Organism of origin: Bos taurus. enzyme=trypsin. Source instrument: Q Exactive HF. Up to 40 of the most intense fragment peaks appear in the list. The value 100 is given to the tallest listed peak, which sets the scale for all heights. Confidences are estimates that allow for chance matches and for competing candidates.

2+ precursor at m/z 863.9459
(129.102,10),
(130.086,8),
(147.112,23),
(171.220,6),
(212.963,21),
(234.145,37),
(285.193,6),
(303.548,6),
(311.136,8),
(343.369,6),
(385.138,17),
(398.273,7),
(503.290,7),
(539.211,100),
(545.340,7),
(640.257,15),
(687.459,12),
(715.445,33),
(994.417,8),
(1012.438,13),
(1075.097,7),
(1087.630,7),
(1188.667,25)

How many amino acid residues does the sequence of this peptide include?
17 residues in total.

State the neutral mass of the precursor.
1725.877 Da = 2 × (m/z − 1.00728).

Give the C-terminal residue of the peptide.
Lysine (K)

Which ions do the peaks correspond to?
147.112 = y1, 234.145 = y2, 385.138 = y3, 539.211 = y5, 640.257 = y6, 1012.438 = y10, 285.193 = b3, 398.273 = b4, 545.340 = b5, 715.445 = b7, 1087.630 = b11, 1188.667 = b12, 129.102 = y1-H2O, 130.086 = y1-NH3, 994.417 = y10-H2O

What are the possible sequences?
KGVLFGLPGAFTPGC(triox)SK, probability 0.85; alternatively something unlisted, probability 0.15

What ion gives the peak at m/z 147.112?
m/z 147.112 is labelled y1, which refers to the last residue (K), charge 1+.

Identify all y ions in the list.
y1, y2, y3, y5, y6 and y10.